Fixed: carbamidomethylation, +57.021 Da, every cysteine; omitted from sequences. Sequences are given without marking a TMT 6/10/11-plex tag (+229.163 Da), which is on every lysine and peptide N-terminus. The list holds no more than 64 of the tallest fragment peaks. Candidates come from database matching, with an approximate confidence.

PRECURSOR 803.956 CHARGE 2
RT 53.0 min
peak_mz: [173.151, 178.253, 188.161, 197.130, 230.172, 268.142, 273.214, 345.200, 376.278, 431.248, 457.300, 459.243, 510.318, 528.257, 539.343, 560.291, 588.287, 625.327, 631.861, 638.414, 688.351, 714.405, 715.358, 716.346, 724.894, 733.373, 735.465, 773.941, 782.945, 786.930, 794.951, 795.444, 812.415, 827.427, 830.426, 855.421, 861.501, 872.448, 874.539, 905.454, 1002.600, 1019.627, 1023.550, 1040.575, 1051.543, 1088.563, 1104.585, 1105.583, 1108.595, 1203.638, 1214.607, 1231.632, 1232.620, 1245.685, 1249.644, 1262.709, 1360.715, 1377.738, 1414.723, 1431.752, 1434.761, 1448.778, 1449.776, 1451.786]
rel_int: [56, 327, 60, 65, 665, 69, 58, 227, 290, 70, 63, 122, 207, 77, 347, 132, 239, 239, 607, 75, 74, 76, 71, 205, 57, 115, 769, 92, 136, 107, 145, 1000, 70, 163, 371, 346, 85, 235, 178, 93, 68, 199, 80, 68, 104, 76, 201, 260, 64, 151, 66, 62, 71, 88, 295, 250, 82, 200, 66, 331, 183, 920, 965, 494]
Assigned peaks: y1 +K (376.278) | y2 +Y (539.343) | y3 +V (638.414) | y4 +P (735.465) | y6 +QR (1019.627) | y6++ (510.318) | y8 +NE (1262.709) | y8++ (631.861) | b1 +D (345.200) | b2 +N (459.243) | b3 +E (588.287) | b4 +Q (716.346) | b5 +R (872.448) | b8 +PVY (1231.632) | y5-NH3 (874.539) | y6-NH3 (1002.600) | y8-NH3 (1245.685) | b5-NH3 (855.421) | b7-NH3 (1051.543) | b8-NH3 (1214.607) | a2 (431.248) | a3 (560.291) | a4 (688.351) | a8 (1203.638) | prec-H2O++ (794.951) | prec-NH3++ (795.444) | internal PV (197.130) | internal NEQR (528.257) | intact tag (230.172)
Top hit: DNEQRPVYK (99%)
Mods: only the fixed ones; Formula: C65[13C]8H117N17[15N]2O21; Calculated mass: 1605.8881 Da; Share of listed intensity explained: 51%; Cleavages seen: 8 of 8; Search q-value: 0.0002; Protein: UspA domain protein (Dhaf_1164, B8G108); Residues: 80-88; Order not shown by the fragments: none

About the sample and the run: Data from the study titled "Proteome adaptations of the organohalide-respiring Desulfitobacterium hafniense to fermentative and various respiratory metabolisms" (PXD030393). The sample was obtained from Desulfitobacterium hafniense DCB-2. Conditions of this sample: strain: DCB-2; material: cells; extract: OFF-Gel peptide fraction; fraction: 07. Digestion enzyme: trypsin. The instrument was Orbitrap Fusion Lumos, and the fragmentation method was HCD.